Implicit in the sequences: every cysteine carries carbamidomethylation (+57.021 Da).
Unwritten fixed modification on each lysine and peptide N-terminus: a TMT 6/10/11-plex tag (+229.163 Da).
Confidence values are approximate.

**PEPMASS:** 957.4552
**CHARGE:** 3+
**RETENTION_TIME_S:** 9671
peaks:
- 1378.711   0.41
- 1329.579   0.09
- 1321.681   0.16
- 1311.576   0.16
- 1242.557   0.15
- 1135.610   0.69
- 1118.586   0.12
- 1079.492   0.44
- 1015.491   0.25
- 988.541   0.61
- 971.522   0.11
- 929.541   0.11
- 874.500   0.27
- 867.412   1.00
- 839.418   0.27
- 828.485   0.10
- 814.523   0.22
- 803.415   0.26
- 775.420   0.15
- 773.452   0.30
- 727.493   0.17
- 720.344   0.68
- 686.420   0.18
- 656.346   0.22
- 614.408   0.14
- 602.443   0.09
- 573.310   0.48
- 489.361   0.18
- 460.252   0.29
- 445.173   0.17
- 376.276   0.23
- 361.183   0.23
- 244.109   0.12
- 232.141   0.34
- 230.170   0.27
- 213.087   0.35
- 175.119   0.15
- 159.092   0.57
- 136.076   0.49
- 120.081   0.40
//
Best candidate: DLDM[Oxidation]FPDYSYGWFNTSLIVEGR (0.99)
Elemental formula: C129[13C]4H189N28[15N]O40S | Calculated mass: 2869.3472 Da | Precursor mass error: -1.2 ppm | Matched intensity: 86% | Bond coverage: 17 of 21 | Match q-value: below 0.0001 | Protein: D-amino-acid oxidase (DAO, A0ABI8ACL7) | Measured neutral mass: 2869.344 Da
Ions assigned:
  120.081 imm F
  136.076 imm Y
  159.092 imm W
  175.119 y1
  213.087 int PD
  230.170 intact tag
  232.141 y2
  244.109 int GW
  361.183 y3
  460.252 y4
  573.310 b3
  656.346 b4-CH4SO
  686.420 y6
  720.344 b4
  773.452 y7
  803.415 b5-CH4SO
  839.418 a5
  867.412 b5
  874.500 y8
  971.522 y9-NH3
  988.541 y9
  1015.491 b7-CH4SO
  1079.492 b7
  1118.586 y10-NH3
  1135.610 y10
  1242.557 b8
  1311.576 b9-H2O
  1321.681 y11
  1329.579 b9
  1378.711 y12
Looks chimeric with: TIGLLSPGFSEDSETEINFLLK/3 at m/z 956.86, with y1 376.276, y2 489.361, y3 602.443, b4 614.408, b5 727.493, b6 814.523

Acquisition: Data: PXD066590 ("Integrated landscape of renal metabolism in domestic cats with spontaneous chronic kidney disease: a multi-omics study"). Sample source (organism): Felis catus. The sample: material: kidney cortex. Protease: trypsin. Analysis was carried out on Orbitrap Fusion Lumos.